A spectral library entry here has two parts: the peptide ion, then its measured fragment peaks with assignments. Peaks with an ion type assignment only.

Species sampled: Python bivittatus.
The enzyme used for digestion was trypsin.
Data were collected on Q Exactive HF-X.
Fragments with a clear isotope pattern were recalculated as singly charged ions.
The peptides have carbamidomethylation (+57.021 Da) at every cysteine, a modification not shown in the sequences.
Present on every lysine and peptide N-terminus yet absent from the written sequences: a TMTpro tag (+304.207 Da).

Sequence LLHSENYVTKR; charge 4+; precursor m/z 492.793
110.072 <999> (Imm-H)
175.119 <17> (y1)
305.214 <185> (intact tag)
369.237 <28> (b4-H2O^2+)
390.304 <112> (a1)
418.299 <558> (b1)
503.388 <63> (a2)
531.383 <695> (b2)
640.446 <35> (a3)
668.441 <200> (b3)
755.473 <85> (b4)
1213.684 <42> (y7)
1300.718 <150> (y8)
1437.774 <87> (y9)
1550.855 <23> (y10)
1968.149 <50> (precursor)
Chance of being right: 98%

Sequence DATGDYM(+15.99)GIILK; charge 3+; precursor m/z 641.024
136.076 <730> (Imm-Y)
143.118 <71> (int(GI-CO))
171.113 <15> (int(GI))
177.069 <47> (int(M(+15.99)G-CO))
199.180 <56> (int(II-CO))
205.064 <96> (int(M(+15.99)G))
227.175 <23> (int(II))
284.197 <18> (int(GII))
305.214 <105> (intact tag)
311.106 <33> (int(YM(+15.99)))
318.148 <38> (int(M(+15.99)GI))
368.128 <36> (int(YM(+15.99)G))
420.242 <105> (b1)
451.320 <829> (y1)
491.279 <95> (b2)
564.404 <716> (y2)
574.315 <39> (b3-H2O)
592.326 <154> (b3)
631.337 <47> (b4-H2O)
649.347 <80> (b4)
677.488 <579> (y3)
746.362 <74> (b5-H2O)
764.374 <999> (b5)
790.571 <28> (y4)
847.594 <87> (y5)
899.444 <55> (a6)
909.427 <52> (b6-H2O)
927.438 <598> (b6)
1010.474 <62> (b7-CH4SO)
1056.463 <64> (b7-H2O)
1067.496 <320> (b8-CH4SO)
1074.472 <233> (b7)
1113.480 <22> (b8-H2O)
1131.494 <419> (b8)
1180.578 <18> (b9-CH4SO)
1216.580 <21> (a9)
1244.579 <45> (b9)
Chance of being right: 99%

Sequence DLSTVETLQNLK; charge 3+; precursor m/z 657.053
173.128 <33> (int(LS-CO))
187.144 <146> (int(TL-CO))
197.128 <16> (int(TL-H2O))
201.123 <47> (int(LS))
203.103 <14> (int(ET-CO))
213.087 <169> (int(ET-H2O))
215.139 <70> (int(TL))
229.118 <76> (int(VE))
231.097 <43> (int(ET))
242.150 <69> (int(LQ))
243.109 <73> (int(QN))
305.214 <107> (intact tag)
312.155 <102> (int(TVE-H2O))
330.166 <40> (int(TVE))
356.193 <47> (int(LQN))
420.241 <207> (b1)
451.320 <999> (y1)
505.330 <16> (a2)
533.325 <165> (b2)
564.404 <416> (y2)
602.347 <140> (b3-H2O)
620.357 <233> (b3)
661.420 <108> (y3-NH3)
675.399 <32> (y9^2+)
678.447 <485> (y3)
693.409 <61> (a4)
703.394 <735> (b4-H2O)
721.405 <843> (b4)
788.495 <127> (y4-H2O)
789.479 <261> (y4-NH3)
792.479 <99> (a5)
802.462 <443> (b5-H2O)
806.506 <211> (y4)
820.473 <529> (b5)
902.563 <21> (y5-NH3)
919.587 <36> (y5)
921.522 <37> (a6)
931.505 <28> (b6-H2O)
949.516 <440> (b6)
1003.610 <15> (y6-NH3)
1020.636 <20> (y6)
1022.570 <21> (a7)
1032.553 <465> (b7-H2O)
1050.563 <266> (b7)
1145.638 <73> (b8-H2O)
1163.650 <34> (b8)
1518.835 <18> (b11)
Chance of being right: 99%

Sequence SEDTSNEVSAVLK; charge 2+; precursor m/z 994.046
305.214 <63> (intact tag)
392.246 <46> (b1)
451.320 <291> (y1)
521.290 <38> (b2)
564.404 <225> (y2)
636.316 <170> (b3)
663.473 <101> (y3)
734.510 <68> (y4)
737.363 <47> (b4)
806.386 <11> (b5-H2O)
821.542 <161> (y5)
824.396 <53> (b5)
920.425 <13> (b6-H2O)
920.610 <74> (y6)
938.438 <66> (b6)
1039.487 <33> (a7)
1049.654 <26> (y7)
1067.480 <220> (b7)
1138.555 <23> (a8)
1163.696 <25> (y8)
1166.550 <179> (b8)
1235.568 <31> (b9-H2O)
1250.729 <36> (y9)
1253.582 <89> (b9)
1296.625 <11> (a10)
1306.606 <70> (b10-H2O)
1324.619 <114> (b10)
1351.775 <68> (y10)
1395.688 <12> (a11)
1405.672 <19> (b11-H2O)
1423.688 <158> (b11)
1466.805 <22> (y11)
1536.772 <90> (b12)
1987.083 <999> (precursor)
Chance of being right: 99%